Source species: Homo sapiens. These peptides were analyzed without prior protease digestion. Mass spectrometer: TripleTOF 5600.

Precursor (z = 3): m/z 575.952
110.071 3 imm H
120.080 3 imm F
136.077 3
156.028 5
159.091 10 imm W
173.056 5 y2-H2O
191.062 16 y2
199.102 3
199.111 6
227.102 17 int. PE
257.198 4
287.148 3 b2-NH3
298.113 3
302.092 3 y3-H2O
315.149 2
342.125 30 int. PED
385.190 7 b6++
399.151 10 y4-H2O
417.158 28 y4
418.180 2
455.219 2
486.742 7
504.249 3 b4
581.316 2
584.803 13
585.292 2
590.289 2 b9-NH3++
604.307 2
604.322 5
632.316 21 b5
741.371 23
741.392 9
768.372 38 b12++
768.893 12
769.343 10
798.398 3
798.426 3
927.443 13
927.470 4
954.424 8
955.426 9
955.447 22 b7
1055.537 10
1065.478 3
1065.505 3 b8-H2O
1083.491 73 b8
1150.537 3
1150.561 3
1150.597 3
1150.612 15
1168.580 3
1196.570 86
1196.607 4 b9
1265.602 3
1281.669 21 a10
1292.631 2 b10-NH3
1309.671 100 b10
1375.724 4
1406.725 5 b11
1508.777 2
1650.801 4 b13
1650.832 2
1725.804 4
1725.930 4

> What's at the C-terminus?
Residue: glycine (G).

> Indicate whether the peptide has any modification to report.
No modification to report.

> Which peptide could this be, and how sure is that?
FREAQHWQLLPEDG
Probability correct: 0.99

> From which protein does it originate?
Semaphorin-7A (SEMA7A, O75326), residues 621 to 634.

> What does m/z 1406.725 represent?
That's b11 at m/z 1406.725, in other words the first 11 residues (FREAQHWQLLP), charge 1+.

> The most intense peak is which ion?
The peak at m/z 1309.671 is the ion b10, which here means the first 10 residues (FREAQHWQLL), charge 1+.

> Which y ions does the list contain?
y2 and y4.